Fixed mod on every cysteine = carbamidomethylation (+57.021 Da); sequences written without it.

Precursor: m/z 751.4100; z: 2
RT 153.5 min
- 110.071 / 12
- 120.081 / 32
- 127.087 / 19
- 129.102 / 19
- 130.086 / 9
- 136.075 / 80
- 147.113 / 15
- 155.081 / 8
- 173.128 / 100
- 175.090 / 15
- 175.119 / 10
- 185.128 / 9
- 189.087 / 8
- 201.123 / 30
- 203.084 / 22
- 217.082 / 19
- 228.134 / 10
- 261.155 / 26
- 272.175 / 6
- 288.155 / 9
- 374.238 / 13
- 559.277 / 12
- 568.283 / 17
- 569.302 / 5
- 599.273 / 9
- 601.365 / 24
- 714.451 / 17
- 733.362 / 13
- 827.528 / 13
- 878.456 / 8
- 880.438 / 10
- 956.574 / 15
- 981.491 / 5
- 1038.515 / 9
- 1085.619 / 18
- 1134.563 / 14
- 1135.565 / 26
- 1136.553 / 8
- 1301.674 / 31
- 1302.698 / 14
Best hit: SISEEELLNLINK
Reliability: firm
Calculated monoisotopic mass: 1500.8035 Da
Precursor mass error: +1.3 ppm
Bond coverage: 10 of 12
Protein: Bifunctional methylenetetrahydrofolate dehydrogenase/cyclohydrolase, mitochondrial (MTHFD2, P13995)
Residues: 107-119
Measured neutral mass: 1500.805 Da
Order taken from the database: S1-I2, N9-L10
Matched peaks: 147.11 y1; 261.16 y2; 374.24 y3; 601.37 y5; 714.45 y6; 827.53 y7; 956.57 y8; 1085.62 y9; 1301.67 y11; 201.12 b2; 288.16 b3; 129.10 y1-H2O; 130.09 y1-NH3; 173.13 a2; 189.09 SE-CO internal; 217.08 SE internal; 228.13 LN internal

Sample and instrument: The sample under study is from Homo sapiens. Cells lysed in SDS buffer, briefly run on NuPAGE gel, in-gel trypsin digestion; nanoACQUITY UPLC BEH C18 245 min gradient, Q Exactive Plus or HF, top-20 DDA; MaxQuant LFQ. Tandem mass spectra were obtained by HCD.